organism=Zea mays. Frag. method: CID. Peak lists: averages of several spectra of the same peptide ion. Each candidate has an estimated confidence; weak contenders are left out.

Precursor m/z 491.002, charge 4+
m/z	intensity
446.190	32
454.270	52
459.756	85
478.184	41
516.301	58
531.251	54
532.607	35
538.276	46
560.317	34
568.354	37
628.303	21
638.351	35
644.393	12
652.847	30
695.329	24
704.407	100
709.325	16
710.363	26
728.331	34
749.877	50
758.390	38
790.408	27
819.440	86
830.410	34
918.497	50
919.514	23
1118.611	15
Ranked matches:
1. AYNPPNADSLVDHLGLHK (99%)
Mods: none
Molecular formula: C87H133N25O27
Monoisotopic mass: 1959.9803 Da
Explained intensity: 67%
Stretches of unproven order: A1-N3, P5-N6, H13-L14, G15-K18
Ions assigned: 454.270 -> y4, 704.407 -> y6 +HL, 819.440 -> y7 +D, 918.497 -> y8 +V, 459.756 -> y8++, 516.301 -> y9++ +L, 1118.611 -> y10 +S, 652.847 -> y12++ +AD, 758.390 -> y14++ +PN, 538.276 -> y15+++ +P, 446.190 -> b4, 728.331 -> b7 +PNA, 749.877 -> y14-NH3++, 830.410 -> b16-H2O++, 919.514 -> y8 M+1